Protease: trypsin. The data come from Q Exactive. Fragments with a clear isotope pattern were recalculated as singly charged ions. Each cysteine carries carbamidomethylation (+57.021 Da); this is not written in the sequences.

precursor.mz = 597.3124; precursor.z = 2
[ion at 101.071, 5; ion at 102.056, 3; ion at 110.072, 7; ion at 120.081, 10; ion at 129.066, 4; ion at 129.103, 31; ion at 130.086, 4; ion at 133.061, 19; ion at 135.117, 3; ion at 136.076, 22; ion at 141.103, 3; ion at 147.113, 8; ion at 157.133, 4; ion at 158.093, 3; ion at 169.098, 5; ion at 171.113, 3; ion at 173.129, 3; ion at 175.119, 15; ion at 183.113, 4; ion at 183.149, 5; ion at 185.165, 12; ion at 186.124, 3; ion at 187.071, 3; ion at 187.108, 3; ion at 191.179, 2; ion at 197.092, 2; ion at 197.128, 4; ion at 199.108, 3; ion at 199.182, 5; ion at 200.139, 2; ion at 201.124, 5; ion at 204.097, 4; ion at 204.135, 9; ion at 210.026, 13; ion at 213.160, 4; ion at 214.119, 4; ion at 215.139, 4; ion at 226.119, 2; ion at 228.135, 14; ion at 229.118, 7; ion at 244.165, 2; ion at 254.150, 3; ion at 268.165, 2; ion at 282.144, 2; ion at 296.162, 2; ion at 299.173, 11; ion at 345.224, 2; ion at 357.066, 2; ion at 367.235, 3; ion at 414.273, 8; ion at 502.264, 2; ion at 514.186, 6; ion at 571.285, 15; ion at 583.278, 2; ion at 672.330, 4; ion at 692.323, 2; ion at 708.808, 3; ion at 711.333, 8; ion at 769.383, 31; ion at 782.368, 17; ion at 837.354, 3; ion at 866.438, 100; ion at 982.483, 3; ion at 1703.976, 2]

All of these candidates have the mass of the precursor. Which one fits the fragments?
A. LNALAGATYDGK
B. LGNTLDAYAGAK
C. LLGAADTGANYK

Pick A, LNALAGATYDGK. Tally of matched b and y ions: 7 for A, 2 for B and 1 for C.

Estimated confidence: 99%
Peak identities:
129.103,y1-H2O
130.086,y1-NH3
136.076,imm. Y
147.113,y1
186.124,y2-H2O
187.108,y2-NH3
200.139,a2
204.135,y2
228.135,b2
282.144,b3-NH3
299.173,b3
583.278,y5
711.333,y7
782.368,y8